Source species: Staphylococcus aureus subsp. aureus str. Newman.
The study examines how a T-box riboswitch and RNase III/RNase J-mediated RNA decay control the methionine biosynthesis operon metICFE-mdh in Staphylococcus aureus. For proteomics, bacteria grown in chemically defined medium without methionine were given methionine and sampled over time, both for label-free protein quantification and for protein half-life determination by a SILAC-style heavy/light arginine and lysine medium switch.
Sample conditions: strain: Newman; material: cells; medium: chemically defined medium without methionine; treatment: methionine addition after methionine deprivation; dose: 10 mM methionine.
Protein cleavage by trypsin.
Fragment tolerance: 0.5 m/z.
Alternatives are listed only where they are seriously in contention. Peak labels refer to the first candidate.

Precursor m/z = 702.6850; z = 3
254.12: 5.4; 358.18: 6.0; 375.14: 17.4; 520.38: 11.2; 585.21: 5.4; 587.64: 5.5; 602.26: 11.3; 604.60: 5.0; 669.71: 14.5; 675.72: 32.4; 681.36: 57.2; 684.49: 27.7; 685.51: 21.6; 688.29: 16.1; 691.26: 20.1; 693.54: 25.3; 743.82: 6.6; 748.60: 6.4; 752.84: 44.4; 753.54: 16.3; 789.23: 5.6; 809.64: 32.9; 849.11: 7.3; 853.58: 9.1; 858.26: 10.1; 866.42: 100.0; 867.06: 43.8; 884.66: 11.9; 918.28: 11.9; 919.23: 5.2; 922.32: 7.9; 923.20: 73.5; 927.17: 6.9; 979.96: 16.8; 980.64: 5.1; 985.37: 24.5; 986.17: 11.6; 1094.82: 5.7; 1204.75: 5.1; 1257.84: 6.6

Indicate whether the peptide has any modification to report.
Yes. The peptide carries the following: oxidation on M1, a heavy SILAC label on K12 and a heavy SILAC label on K17.

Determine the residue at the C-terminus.
K, lysine.

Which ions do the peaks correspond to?
254.12 y2; 693.54 y5; 587.64 y9²⁺; 688.29 y11²⁺; 752.84 y12²⁺; 809.64 y13²⁺; 866.42 y14²⁺; 923.20 y15²⁺; 979.96 y16²⁺; 375.14 b3; 602.26 b5; 927.17 b15²⁺; 743.82 y12-H2O²⁺; 585.21 b5-NH3; 853.58 b14-H2O²⁺; 918.28 b15-H2O²⁺ or b15-NH3²⁺

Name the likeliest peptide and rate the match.
M(+15.99)NLNIETTTQDK(+8.01)FYEVK(+8.01) [99%]

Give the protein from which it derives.
Anti-sigma-B factor antagonist (rsbV, P66837), residues 1 to 17.